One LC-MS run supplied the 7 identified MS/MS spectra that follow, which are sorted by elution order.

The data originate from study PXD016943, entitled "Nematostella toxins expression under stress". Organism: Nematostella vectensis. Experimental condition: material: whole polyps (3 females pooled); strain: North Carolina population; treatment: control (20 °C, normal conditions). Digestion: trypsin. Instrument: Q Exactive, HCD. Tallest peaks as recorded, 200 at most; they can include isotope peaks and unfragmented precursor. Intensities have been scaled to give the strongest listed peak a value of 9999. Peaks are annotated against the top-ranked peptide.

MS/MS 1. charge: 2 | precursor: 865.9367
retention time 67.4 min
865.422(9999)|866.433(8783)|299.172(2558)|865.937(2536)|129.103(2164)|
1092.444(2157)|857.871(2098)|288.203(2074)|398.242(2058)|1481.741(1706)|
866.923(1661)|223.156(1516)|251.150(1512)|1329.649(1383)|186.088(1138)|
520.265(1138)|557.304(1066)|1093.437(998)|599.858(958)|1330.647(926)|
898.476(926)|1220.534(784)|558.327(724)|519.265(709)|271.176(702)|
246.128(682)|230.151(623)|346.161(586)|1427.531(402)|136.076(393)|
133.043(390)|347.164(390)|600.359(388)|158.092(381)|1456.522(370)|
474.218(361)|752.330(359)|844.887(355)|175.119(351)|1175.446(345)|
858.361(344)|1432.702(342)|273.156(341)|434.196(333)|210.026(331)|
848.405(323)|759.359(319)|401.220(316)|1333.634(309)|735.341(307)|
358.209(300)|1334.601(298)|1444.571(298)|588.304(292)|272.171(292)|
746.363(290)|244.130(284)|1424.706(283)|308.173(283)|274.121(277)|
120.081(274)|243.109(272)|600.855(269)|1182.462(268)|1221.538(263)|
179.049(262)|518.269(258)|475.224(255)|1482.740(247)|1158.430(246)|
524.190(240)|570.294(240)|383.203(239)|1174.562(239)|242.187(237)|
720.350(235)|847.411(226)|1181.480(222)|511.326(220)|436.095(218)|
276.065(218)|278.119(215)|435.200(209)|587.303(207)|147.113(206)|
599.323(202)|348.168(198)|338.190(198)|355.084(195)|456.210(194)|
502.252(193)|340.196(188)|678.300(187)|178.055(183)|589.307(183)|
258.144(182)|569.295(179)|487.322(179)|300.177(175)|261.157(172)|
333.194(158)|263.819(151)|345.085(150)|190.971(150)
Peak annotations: 147.113 y1 +K, 333.194 y2 +W, 518.269 y4 +NA, 678.300 y5 +C[Carbamidomethyl], 1092.444 y9, 1220.534 y10 +K, 1333.634 y11 +I, 1432.702 y12 +V, 186.088 b2 +NA, 299.172 b3 +I, 398.242 b4 +V, 511.326 b5 +I, 129.103 y1-H2O, 158.092 a2, 271.176 a3, 865.937 precursor^2+, 133.043 imm(C(cam)), 300.177 b3 13C, 1221.538 y10 13C
Top candidate: NAIVIKPSDDC[Carbamidomethyl]NAWK (0.99)
Modifications: carbamidomethylation on C11

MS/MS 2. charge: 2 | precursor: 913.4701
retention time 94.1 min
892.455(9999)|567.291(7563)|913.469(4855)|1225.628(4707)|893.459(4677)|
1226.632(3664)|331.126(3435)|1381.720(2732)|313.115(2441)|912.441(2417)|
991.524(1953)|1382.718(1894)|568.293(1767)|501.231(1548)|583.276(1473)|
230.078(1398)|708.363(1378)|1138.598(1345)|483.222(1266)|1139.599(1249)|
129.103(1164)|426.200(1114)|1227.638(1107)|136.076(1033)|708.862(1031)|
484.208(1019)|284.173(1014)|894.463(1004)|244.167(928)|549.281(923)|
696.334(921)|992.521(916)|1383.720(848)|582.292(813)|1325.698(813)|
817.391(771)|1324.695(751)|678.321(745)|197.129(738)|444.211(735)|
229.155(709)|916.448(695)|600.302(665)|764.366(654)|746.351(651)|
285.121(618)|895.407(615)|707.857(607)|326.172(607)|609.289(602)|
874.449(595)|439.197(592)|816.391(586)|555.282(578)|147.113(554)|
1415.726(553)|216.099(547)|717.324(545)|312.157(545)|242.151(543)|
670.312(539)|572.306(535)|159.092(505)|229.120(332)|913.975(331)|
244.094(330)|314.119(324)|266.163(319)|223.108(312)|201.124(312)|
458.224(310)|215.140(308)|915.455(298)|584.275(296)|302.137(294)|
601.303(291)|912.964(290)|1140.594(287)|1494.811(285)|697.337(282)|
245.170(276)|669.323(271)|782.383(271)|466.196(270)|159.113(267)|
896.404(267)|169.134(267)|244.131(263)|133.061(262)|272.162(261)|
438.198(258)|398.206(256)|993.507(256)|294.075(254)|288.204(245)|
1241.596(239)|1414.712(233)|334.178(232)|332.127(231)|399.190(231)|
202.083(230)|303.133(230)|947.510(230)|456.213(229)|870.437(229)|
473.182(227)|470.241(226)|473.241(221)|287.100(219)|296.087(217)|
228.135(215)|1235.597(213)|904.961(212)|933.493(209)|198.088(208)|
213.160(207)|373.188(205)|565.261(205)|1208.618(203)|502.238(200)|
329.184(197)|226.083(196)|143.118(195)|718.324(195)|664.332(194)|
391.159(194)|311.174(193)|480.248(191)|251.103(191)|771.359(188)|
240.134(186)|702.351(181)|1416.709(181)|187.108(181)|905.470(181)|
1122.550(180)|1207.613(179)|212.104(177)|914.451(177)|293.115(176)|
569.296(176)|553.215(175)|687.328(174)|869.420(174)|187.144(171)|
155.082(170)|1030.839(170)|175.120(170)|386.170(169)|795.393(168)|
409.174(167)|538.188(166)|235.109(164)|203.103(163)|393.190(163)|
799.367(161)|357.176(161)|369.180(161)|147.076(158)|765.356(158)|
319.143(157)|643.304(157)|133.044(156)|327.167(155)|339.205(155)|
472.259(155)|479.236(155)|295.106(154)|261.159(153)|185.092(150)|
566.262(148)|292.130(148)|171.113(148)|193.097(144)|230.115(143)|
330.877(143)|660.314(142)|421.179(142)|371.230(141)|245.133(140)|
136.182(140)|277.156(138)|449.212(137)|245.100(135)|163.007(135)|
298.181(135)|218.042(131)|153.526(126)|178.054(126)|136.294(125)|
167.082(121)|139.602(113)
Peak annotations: 147.113 y1 +K, 284.173 y2 +H, 470.241 y4 +GE, 567.291 y5 +P, 696.334 y6 +E, 892.455 y8 +PV, 991.524 y9 +V, 1138.598 y10 +F, 1225.628 y11 +S, 1324.695 y12 +V, 1381.720 y13 +G, 1494.811 y14 +L, 230.078 b2 +DN, 331.126 b3 +T, 444.211 b4 +L, 501.231 b5 +G, 600.302 b6 +V, 687.328 b7 +S, 129.103 y1-H2O, 266.163 y2-H2O, 549.281 y5-H2O, 678.321 y6-H2O, 874.449 y8-H2O, 1207.613 y11-H2O, 313.115 b3-H2O, 426.200 b4-H2O, 483.222 b5-H2O, 484.208 b5-NH3, 582.292 b6-H2O, 583.276 b6-NH3, 669.323 b7-H2O, 670.312 b7-NH3, 816.391 b8-H2O, 915.455 b9-H2O, 916.448 b9-NH3, 202.083 a2, 303.133 a3, 572.306 a6, 912.964 precursor^2+, 143.118 int. LG-CO, 155.082 int. PG, 159.113 int. VS-CO, 169.134 int. VP-CO, 171.113 int. LG, 187.108 int. VS, 187.144 int. TL-CO, 197.129 int. VP, 198.088 int. NT-H2O, 201.124 int. VE-CO, 215.140 int. TL, 216.099 int. NT, 229.120 int. VE, 235.109 int. SF, 244.131 int. GVS, 272.162 int. TLG, 311.174 int. NTL-H2O, 326.172 int. PVE, 329.184 int. NTL, 334.178 int. VSF, 371.230 int. TLGV, 480.248 int. PVEPG, 609.289 int. PVEPGE, 314.119 b3-H2O 13C, 332.127 b3 13C, 502.238 b5 13C, 568.293 y5 13C, 569.296 y5 13C2, 584.275 b6-NH3 13C, 601.303 b6 13C, 697.337 y6 13C, 817.391 b8-H2O 13C, 893.459 y8 13C, 894.463 y8 13C2, 913.469 precursor^2+ 13C, 913.975 precursor^2+ 13C2, 992.521 y9 13C, 1139.599 y10 13C, 1140.594 y10 13C2, 1208.618 y11-H2O 13C, 1226.632 y11 13C, 1227.638 y11 13C2, 1325.698 y12 13C, 1382.718 y13 13C, 1383.720 y13 13C2
Top candidate: DNTLGVSFVPVEPGEHK at M+1 (0.99)
Modifications: none

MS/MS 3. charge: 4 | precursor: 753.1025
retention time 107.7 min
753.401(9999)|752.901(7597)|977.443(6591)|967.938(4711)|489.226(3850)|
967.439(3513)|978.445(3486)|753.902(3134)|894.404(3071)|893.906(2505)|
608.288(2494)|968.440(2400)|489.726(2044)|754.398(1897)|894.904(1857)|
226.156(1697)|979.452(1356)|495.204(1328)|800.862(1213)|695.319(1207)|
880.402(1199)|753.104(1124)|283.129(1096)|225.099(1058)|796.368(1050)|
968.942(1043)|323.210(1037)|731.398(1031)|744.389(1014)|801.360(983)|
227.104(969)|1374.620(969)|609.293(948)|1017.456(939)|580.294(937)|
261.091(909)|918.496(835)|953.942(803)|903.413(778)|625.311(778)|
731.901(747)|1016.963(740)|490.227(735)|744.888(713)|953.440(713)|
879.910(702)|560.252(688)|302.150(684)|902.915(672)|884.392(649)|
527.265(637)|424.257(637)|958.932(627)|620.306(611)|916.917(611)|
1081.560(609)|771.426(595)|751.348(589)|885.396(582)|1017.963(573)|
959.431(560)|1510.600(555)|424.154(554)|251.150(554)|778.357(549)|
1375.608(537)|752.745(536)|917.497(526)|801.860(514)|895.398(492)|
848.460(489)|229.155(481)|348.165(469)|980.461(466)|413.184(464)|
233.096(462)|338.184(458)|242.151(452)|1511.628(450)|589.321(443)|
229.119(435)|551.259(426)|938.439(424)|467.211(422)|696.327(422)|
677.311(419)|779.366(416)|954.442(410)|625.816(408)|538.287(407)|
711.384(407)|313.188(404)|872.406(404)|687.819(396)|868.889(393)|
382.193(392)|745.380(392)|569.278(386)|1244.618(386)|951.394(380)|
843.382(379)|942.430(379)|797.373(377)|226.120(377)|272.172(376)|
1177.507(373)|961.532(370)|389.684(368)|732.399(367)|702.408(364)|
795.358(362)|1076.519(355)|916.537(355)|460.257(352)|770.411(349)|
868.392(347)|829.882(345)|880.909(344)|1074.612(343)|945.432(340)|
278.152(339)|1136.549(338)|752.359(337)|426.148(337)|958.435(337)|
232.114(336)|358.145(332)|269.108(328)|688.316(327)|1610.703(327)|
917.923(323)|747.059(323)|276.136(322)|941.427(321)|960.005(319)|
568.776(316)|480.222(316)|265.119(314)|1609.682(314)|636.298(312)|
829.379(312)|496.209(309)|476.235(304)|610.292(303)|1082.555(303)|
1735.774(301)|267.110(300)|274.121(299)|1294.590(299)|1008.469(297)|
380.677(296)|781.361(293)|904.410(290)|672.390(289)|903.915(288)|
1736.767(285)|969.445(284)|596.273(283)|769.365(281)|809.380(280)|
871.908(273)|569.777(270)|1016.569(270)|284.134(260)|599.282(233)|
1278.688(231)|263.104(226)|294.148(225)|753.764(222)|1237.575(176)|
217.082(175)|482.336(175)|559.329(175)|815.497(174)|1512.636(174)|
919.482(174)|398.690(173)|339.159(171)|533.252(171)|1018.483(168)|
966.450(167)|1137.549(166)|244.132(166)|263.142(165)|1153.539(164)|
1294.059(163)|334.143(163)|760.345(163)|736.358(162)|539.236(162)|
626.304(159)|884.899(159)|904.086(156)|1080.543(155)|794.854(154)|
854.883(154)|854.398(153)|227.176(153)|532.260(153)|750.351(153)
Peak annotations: 283.129 y2 +TY, 620.306 y5 +HLS, 751.348 y6 +M, 977.443 y8 +PE, 489.226 y8^2+, 1076.519 y9 +V, 424.257 b4, 1237.575 b11, 1374.620 b12 +H, 687.819 b12^2+, 800.862 b14^2+ +PE, 893.906 b15^2+ +W, 596.273 b15^3+, 967.439 b16^2+ +F, 1016.963 b17^2+ +V, 265.119 y2-H2O, 480.222 y8-H2O^2+, 809.380 y13-H2O^2+, 942.430 y15-H2O^2+, 278.152 b3-H2O, 958.435 b16-H2O^2+, 958.932 b16-NH3^2+, 1008.469 b17-NH3^2+, 323.210 int. PPK, 338.184 int. HLS, 358.145 int. PEM, 382.193 int. MHL, 413.184 int. PEW, 495.204 int. PEMH, 560.252 int. PEWF, 608.288 int. PEMHL, 695.319 int. PEMHLS, 284.134 y2 13C, 489.726 y8^2+ 13C, 490.227 y8^2+ 13C2, 496.209 int. PEMH 13C, 609.293 int. PEMHL 13C, 610.292 int. PEMHL 13C2, 688.316 b12^2+ 13C, 696.327 int. PEMHLS 13C, 801.360 b14^2+ 13C, 801.860 b14^2+ 13C2, 894.404 b15^2+ 13C, 894.904 b15^2+ 13C2, 895.398 b15^2+ 13C3, 959.431 b16-NH3^2+ 13C, 967.938 b16^2+ 13C, 968.440 b16^2+ 13C2, 968.942 b16^2+ 13C3, 978.445 y8 13C, 979.452 y8 13C2, 980.461 y8 13C3, 1017.456 b17^2+ 13C, 1017.963 b17^2+ 13C2
Top candidate: TPPKPVDEDEEHPEWFVPEMHLSTY (0.90)
Modifications: none

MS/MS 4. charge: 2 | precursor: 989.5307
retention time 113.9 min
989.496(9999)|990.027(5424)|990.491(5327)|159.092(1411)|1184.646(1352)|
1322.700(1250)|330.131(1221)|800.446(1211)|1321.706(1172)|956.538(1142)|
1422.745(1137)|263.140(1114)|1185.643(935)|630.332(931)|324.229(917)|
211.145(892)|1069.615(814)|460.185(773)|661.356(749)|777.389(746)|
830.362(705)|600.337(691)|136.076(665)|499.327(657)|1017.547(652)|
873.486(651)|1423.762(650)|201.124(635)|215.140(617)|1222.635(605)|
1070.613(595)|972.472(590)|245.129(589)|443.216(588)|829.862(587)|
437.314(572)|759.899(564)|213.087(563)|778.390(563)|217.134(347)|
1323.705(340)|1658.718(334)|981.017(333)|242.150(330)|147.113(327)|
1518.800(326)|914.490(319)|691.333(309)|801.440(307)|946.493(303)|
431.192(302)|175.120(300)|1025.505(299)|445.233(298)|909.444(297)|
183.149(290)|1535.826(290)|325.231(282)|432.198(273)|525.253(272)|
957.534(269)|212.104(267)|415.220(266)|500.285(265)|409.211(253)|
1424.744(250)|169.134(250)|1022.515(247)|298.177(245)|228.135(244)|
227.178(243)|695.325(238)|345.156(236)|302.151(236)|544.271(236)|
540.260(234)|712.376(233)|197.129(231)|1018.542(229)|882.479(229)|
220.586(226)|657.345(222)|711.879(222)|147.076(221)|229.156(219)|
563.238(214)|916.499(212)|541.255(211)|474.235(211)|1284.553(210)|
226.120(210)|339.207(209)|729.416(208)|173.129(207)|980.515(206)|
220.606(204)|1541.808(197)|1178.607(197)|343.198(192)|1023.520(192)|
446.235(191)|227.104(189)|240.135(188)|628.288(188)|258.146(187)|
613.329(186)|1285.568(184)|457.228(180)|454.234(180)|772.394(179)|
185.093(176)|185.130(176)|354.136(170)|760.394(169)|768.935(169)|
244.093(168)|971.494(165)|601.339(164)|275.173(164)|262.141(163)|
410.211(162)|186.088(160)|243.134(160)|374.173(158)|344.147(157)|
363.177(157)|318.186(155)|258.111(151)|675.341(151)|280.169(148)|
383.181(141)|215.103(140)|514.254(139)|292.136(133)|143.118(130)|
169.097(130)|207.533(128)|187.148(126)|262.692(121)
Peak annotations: 263.140 y2 +PF, 474.235 y4 +PN, 630.332 y5 +R, 729.416 y6 +V, 800.446 y7 +A, 956.538 y9 +GV, 1069.615 y10 +L, 1184.646 y11 +D, 1321.706 y12 +H, 661.356 y12^2+, 1422.745 y13 +T, 711.879 y13^2+, 1535.826 y14 +L, 882.479 y16^2+ +DI, 215.103 b2 +VD, 330.131 b3 +D, 443.216 b4 +I, 657.345 b6 +LT, 909.444 b8 +HD, 1022.515 b9 +L, 1178.607 b11 +GV, 245.129 y2-H2O, 712.376 y6-NH3, 1518.800 y14-NH3, 759.899 y14-NH3^2+, 873.486 y16-H2O^2+, 415.220 a4, 980.515 precursor-H2O^2+, 981.017 precursor-NH3^2+, 228.135 int. GVA, 344.147 int. DDI, 457.228 int. DDIL, 760.394 y14-NH3^2+ 13C, 957.534 y9 13C, 1023.520 b9 13C, 1070.613 y10 13C, 1185.643 y11 13C, 1322.700 y12 13C, 1323.705 y12 13C2
Top candidate: VDDILTHDLGVAVRPNPF (0.99)
Modifications: none

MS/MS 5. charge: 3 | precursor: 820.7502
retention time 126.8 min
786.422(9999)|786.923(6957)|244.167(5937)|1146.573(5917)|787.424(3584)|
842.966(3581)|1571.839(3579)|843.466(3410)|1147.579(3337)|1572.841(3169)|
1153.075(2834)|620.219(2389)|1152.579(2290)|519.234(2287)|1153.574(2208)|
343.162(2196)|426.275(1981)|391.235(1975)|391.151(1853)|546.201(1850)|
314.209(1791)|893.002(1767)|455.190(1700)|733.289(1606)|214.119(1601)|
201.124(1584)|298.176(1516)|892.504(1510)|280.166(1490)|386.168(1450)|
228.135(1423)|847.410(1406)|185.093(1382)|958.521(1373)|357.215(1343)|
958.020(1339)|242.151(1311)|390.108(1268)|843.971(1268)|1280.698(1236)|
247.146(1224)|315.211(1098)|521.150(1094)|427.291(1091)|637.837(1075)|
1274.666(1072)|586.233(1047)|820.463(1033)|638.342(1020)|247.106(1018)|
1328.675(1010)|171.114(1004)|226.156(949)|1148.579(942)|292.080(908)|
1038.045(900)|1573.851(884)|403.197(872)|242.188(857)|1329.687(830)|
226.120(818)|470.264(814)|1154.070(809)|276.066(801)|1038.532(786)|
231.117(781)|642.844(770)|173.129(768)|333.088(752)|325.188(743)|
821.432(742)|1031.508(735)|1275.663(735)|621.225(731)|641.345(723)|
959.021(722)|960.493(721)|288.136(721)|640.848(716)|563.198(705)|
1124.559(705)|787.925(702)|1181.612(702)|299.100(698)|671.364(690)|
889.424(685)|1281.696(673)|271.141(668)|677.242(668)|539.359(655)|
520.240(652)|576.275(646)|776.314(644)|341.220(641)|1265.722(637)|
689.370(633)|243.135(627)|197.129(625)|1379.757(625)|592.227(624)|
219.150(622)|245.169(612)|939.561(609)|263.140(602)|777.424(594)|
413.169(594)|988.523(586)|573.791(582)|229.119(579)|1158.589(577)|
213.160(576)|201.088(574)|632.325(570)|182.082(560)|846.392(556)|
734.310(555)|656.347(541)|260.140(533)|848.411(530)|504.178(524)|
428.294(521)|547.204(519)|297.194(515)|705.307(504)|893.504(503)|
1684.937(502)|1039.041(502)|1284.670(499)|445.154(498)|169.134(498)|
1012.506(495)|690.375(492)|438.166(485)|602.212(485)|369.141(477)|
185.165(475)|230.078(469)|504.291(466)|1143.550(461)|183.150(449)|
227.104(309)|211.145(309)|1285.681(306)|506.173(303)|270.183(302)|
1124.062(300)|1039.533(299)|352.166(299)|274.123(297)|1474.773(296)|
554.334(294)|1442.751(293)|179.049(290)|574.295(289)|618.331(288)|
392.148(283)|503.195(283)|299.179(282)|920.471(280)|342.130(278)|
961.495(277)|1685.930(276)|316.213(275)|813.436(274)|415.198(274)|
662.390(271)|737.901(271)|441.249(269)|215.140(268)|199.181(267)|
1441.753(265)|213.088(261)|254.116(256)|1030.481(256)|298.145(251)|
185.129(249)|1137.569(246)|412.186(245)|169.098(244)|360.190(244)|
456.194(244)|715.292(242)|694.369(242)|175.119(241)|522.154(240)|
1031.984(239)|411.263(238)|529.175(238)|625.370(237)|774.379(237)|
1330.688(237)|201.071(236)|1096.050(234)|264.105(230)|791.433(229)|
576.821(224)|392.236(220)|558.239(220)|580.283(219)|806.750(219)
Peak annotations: 244.167 y2 +PK, 391.235 y3 +F, 662.390 y6 +GTI, 791.433 y7 +E, 920.471 y8 +E, 1146.573 y10 +PE, 573.791 y10^2+, 1274.666 y11 +K, 637.837 y11^2+, 1474.773 y13 +SI, 737.901 y13^2+, 1571.839 y14 +P, 786.422 y14^2+, 1684.937 y15 +I, 842.966 y15^2+, 892.504 y16^2+ +V, 958.020 y17^2+ +M, 1038.045 y18^2+ +C[Carbamidomethyl], 1124.062 y20^2+ +GD, 1152.579 y21^2+ +G, 214.119 b2 +[Carbamyl]-LG, 271.141 b3 +G, 386.168 b4 +D, 546.201 b5 +C[Carbamidomethyl], 677.242 b6 +M, 776.314 b7 +V, 226.156 y2-H2O, 1031.508 y9-H2O, 777.424 y14-H2O^2+, 173.129 int. SI-CO, 183.150 int. IP-CO, 185.093 int. PS, 185.165 int. VI-CO, 197.129 int. TI-H2O, 201.124 int. SI, 211.145 int. IP, 213.160 int. VI, 215.140 int. TI, 227.104 int. PE, 230.078 int. GGD, 231.117 int. MV, 242.188 int. IK, 276.066 int. DC[Carbamidomethyl], 280.166 int. IPS-H2O, 292.080 int. C[Carbamidomethyl]M, 298.176 int. IPS, 333.088 int. GDC[Carbamidomethyl], 390.108 int. GGDC[Carbamidomethyl], 391.151 int. C[Carbamidomethyl]MV, 411.263 int. IPSI, 426.275 int. PSIK, 506.173 int. DC[Carbamidomethyl]MV, 245.169 y2 13C, 299.179 int. IPS 13C, 392.236 y3 13C, 547.204 b5 13C, 574.295 y10^2+ 13C, 638.342 y11^2+ 13C, 786.923 y14^2+ 13C, 787.424 y14^2+ 13C2, 787.925 y14^2+ 13C3, 843.466 y15^2+ 13C, 843.971 y15^2+ 13C2, 893.002 y16^2+ 13C, 893.504 y16^2+ 13C2, 958.521 y17^2+ 13C, 959.021 y17^2+ 13C2, 1124.559 y20^2+ 13C, 1147.579 y10 13C, 1148.579 y10 13C2, 1153.075 y21^2+ 13C, 1153.574 y21^2+ 13C2, 1154.070 y21^2+ 13C3, 1275.663 y11 13C, 1572.841 y14 13C, 1573.851 y14 13C2, 1685.930 y15 13C
Top candidate: [Carbamyl]-LGGDC[Carbamidomethyl]MVIPSIKPEEEGTIFPK (0.85)
Modifications: carbamylation on the N-terminus and carbamidomethylation on C5

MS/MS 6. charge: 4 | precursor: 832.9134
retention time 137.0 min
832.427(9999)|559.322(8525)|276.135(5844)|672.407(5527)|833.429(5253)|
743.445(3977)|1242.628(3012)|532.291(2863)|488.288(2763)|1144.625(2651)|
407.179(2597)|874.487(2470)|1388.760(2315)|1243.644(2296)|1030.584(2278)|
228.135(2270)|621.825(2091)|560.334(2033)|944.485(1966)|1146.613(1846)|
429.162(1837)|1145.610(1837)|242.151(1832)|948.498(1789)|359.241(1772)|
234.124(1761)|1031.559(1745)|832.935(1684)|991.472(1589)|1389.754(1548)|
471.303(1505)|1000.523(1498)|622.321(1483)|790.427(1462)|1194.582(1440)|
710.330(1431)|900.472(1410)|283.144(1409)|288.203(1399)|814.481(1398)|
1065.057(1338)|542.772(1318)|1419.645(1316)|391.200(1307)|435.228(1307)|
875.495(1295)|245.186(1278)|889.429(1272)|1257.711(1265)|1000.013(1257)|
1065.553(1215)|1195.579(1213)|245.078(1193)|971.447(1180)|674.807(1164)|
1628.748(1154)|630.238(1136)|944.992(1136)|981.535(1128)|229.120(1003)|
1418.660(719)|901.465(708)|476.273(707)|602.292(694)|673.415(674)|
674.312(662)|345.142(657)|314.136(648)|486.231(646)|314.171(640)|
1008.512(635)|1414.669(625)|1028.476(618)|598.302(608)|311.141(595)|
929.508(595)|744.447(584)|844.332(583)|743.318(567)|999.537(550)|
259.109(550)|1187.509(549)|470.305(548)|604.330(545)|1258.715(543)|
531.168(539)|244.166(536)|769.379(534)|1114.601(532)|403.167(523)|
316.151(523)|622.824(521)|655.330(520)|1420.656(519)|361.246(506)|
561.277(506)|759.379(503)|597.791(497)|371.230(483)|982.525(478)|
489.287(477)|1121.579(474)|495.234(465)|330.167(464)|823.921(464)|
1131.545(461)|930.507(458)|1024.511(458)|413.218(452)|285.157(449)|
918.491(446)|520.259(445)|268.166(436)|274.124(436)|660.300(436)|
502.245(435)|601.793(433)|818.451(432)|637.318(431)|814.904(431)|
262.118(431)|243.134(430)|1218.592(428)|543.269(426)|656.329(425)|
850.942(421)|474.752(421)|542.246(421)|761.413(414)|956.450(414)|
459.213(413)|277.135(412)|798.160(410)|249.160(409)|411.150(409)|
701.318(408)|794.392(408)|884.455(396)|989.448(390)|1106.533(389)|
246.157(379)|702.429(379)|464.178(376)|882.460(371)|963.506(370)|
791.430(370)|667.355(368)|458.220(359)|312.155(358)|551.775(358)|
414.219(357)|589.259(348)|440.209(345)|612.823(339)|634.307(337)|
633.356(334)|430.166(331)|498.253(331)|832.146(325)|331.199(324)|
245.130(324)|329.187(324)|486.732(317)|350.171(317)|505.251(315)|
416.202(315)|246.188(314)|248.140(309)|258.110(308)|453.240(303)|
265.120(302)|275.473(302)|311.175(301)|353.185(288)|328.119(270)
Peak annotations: 288.203 y2 +IR, 359.241 y3 +A, 488.288 y4 +E, 559.322 y5 +A, 672.407 y6 +I, 743.445 y7 +A, 814.481 y8 +A, 929.508 y9 +D, 1242.628 y12 +PDT, 621.825 y12^2+, 1414.669 y14 +GD, 330.167 b3 +TLD, 459.213 b4 +E, 900.472 b8, 999.537 b9 +V, 612.823 y12-H2O^2+, 312.155 b3-H2O, 542.246 b5-H2O, 655.330 b6-H2O, 769.379 b7-H2O, 882.460 b8-H2O, 981.535 b9-H2O, 982.525 b9-NH3, 258.110 int. DAA, 314.136 int. PDT, 314.171 int. IAE, 345.142 int. ATGD, 429.162 int. DPDT, 430.166 int. DPDT 13C, 489.287 y4 13C, 622.321 y12^2+ 13C, 622.824 y12^2+ 13C2, 656.329 b6-H2O 13C, 673.415 y6 13C, 744.447 y7 13C, 930.507 y9 13C
Top candidate: TLDETINLVDEDGNVIATGDPDTDAAIAEAIR at M+1 (0.85) / TLDETINLVDEDGN[Deamidated]VIATGDPDTDAAIAEAIR (0.05)
Deamidation and a 13C precursor both add about 1 Da.
Modifications: none

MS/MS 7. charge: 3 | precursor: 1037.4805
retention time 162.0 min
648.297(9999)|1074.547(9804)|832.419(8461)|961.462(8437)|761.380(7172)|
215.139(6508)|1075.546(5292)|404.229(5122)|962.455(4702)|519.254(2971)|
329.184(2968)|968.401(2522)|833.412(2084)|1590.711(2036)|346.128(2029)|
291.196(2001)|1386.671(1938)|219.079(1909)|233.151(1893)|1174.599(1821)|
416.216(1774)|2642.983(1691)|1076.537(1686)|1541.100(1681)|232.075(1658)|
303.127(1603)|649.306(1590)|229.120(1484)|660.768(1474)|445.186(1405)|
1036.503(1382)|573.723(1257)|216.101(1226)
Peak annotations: 404.229 y3 +TQR, 519.254 y4 +D, 648.297 y5 +E, 761.380 y6 +L, 832.419 y7 +A, 961.462 y8 +E, 1074.547 y9 +I, 219.079 b2 +M[Oxidation]A, 968.401 b18^2+, 346.128 int. TED, 649.306 y5 13C, 1075.546 y9 13C
Top candidate: M[Oxidation]ATAADELHTDFEAATEDVIEALEDTQR at M+2 (0.90)
Modifications: oxidation on M1